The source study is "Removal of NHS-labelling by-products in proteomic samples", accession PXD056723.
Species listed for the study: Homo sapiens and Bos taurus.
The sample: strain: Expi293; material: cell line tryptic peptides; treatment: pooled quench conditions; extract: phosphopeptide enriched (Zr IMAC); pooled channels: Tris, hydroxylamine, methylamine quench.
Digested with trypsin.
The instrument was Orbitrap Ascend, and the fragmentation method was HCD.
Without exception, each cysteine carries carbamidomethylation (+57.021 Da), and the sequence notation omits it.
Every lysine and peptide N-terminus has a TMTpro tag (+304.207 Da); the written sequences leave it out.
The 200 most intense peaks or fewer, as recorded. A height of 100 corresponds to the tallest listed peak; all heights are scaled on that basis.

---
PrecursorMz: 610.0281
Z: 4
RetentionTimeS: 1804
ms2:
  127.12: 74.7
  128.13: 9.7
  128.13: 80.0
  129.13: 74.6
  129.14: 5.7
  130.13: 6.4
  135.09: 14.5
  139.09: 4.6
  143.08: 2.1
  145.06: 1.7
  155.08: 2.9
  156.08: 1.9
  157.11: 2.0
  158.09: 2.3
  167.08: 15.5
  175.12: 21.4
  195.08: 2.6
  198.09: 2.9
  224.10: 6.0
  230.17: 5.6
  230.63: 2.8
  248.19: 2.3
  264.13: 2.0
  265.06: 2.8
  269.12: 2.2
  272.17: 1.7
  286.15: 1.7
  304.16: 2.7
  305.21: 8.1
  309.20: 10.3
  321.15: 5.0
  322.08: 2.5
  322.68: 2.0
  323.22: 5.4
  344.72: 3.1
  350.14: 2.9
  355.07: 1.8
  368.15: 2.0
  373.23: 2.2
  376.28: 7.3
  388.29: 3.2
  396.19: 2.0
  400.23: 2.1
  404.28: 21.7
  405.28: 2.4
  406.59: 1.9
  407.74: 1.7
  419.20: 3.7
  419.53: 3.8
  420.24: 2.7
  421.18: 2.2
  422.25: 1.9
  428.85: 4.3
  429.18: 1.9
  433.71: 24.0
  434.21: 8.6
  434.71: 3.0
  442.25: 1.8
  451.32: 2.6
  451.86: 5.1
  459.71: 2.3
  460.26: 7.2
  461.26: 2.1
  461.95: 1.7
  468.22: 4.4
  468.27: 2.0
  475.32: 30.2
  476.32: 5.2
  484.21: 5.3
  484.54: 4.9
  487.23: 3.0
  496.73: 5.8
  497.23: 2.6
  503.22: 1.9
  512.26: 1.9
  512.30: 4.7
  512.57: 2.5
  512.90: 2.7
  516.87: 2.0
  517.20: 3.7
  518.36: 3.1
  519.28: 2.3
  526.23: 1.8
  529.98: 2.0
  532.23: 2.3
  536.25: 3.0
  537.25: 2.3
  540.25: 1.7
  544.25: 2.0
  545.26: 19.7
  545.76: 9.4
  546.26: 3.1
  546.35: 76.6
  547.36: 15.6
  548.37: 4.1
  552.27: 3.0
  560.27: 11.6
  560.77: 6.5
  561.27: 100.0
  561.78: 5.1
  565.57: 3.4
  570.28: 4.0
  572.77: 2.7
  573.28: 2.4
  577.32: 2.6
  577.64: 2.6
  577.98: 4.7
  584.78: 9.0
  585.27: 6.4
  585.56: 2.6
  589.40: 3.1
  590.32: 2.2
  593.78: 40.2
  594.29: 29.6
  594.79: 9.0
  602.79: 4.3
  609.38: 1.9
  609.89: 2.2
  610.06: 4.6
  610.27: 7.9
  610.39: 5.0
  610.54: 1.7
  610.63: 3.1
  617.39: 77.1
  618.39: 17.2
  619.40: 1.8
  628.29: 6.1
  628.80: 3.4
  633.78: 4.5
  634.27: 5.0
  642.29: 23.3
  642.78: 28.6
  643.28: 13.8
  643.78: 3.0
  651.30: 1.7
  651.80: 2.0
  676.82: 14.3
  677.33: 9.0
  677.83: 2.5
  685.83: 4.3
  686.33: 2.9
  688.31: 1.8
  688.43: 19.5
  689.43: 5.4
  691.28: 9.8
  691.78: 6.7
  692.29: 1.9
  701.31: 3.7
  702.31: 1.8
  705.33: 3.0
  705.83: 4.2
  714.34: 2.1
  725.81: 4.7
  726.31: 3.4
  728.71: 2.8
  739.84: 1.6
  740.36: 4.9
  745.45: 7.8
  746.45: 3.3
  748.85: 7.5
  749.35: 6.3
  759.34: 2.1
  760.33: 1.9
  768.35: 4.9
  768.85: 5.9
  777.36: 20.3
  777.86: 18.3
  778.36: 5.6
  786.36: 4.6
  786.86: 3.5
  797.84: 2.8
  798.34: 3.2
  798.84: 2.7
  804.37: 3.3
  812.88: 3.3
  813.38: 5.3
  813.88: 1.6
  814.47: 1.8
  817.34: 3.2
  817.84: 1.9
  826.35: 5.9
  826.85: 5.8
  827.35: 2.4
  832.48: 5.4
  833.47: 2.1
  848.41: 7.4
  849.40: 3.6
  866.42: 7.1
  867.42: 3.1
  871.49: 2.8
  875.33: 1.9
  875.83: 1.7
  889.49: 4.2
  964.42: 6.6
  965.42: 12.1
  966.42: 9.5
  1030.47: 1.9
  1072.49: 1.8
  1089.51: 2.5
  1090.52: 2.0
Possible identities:
1. VAAAAGSGPS[Phospho]PPGS[Phospho]PGHDRER (prob. 0.98)
Mass error: -3.1 ppm
Explained intensity: 55%
Cleavages seen: 13 of 20
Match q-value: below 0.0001
Protein match: Phosphatidylinositol 4-kinase type 2-alpha (PI4K2A, Q9BTU6)
Measured neutral mass: 2436.083 Da
Order taken from the database: P9-S10, P11-S14, P15-D18
Ion assignments: {"128.13": "tag reporter", "617.39": "b4", "546.35": "b3", "127.12": "tag reporter", "129.13": "tag reporter", "593.78": "y11-H3PO4++", "475.32": "b2", "594.29": "y11-H3PO4++ M+1", "433.71": "y7++", "404.28": "b1", "175.12": "y1", "545.26": "y10-H3PO4++", "688.43": "b5", "618.39": "b4 M+1", "547.36": "b3 M+1", "128.13": "tag reporter", "545.76": "y10-H3PO4++ M+1", "594.79": "y11-H3PO4++ M+2", "434.21": "y7++ M+1", "305.21": "cleaved tag", "745.45": "b6", "848.41": "y7-H2O", "376.28": "a1", "460.26": "y3", "866.42": "y7", "130.13": "tag reporter", "826.35": "y16-H3PO4++", "826.85": "y16-H3PO4++ M+1", "496.73": "y9-H3PO4++", "129.14": "tag reporter", "689.43": "b5 M+1", "832.48": "b7", "476.32": "b2 M+1", "725.81": "y13-H3PO4++", "468.22": "y8-H3PO4++", "428.85": "y11+++", "889.49": "b8", "849.40": "y7-H2O M+1", "726.31": "y13-H3PO4++ M+1", "746.45": "b6 M+1", "798.34": "y15-H3PO4++ M+1", "867.42": "y7 M+1", "518.36": "a3", "589.40": "a4", "546.26": "y10-H3PO4++ M+2", "434.71": "y7++ M+2", "155.08": "internal GP", "871.49": "b8-H2O", "265.06": "internal PS[Phospho]", "797.84": "y15-H3PO4++", "230.63": "y3++", "798.84": "y15-H3PO4++ M+2", "304.16": "y2", "497.23": "y9-H3PO4++ M+1", "322.08": "internal GPS[Phospho]", "1089.51": "y10-H3PO4", "405.28": "b1 M+1", "827.35": "y16-H3PO4++ M+2", "158.09": "y1-NH3", "833.47": "b7 M+1", "143.08": "internal AA", "461.26": "y3 M+1", "1090.52": "y10-H3PO4 M+1", "157.11": "y1-H2O", "516.87": "y13+++", "429.18": "y11+++ M+1", "875.33": "y16++", "814.47": "b7-H2O", "619.40": "b4 M+2", "442.25": "y3-H2O", "286.15": "y2-H2O", "145.06": "internal GS", "875.83": "y16++ M+1"}